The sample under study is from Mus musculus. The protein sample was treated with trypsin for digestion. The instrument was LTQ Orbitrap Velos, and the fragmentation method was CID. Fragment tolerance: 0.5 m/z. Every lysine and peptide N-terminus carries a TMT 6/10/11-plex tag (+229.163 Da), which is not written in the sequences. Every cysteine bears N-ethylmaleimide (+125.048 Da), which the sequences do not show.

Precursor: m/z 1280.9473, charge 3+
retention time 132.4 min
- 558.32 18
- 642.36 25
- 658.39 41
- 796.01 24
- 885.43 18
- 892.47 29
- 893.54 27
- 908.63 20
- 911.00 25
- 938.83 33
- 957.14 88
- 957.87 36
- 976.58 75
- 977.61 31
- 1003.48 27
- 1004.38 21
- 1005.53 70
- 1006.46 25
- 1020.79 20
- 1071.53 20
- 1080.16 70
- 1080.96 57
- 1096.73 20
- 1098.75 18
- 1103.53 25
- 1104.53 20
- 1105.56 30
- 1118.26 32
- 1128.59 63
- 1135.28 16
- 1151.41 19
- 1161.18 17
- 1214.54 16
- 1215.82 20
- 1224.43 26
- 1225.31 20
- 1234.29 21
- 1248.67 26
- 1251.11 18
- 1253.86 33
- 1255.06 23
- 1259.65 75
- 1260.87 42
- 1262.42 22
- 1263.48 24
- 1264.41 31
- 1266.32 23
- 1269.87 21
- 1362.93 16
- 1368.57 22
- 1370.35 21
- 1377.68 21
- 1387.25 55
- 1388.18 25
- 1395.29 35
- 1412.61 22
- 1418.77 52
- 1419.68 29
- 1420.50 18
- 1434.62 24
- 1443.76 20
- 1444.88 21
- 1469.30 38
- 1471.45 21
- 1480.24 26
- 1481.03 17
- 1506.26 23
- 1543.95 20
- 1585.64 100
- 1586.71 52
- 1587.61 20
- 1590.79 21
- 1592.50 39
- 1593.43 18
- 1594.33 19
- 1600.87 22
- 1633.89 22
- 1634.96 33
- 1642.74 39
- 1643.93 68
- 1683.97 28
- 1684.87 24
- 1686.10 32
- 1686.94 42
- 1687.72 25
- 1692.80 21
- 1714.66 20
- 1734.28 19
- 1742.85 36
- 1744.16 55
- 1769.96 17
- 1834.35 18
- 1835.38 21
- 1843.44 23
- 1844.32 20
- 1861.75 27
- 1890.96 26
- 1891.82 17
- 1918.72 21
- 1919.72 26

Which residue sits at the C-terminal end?
The residue is arginine (R).

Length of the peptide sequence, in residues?
30 residues.

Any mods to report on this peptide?
Yes. On the peptide: oxidation on M11.

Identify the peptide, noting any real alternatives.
{"DIAEPHIPCLM[Oxidation]PEYFEPQIEDVSEAALEER": "confident, 99%"}

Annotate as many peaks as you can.
y(14) (1585.64); b(7) (1005.53); b(16) 2+ or y(28) 3+ (1128.59); y(14) isotope (1586.71); y(23) 2+ (1418.77); b(4) (658.39); y(26) 2+ (1592.50); b(22) 2+ (1469.30); y(10) (1118.26); b(6) (892.47); y(9) (1003.48); y(16) (1861.75); b(7) isotope (1006.46); b(11) 2+ (796.01); y(9) isotope (1004.38); y(22) 2+ (1370.35); b(11) (1590.79); b(10) isotope (1444.88); y(15) (1714.66); y(25) 2+ (1543.95); b(10) (1443.76); b(29) 2+ (1834.35)

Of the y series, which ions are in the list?
y9, y10, y14, y15, y16, y22, y23, y25 and y26.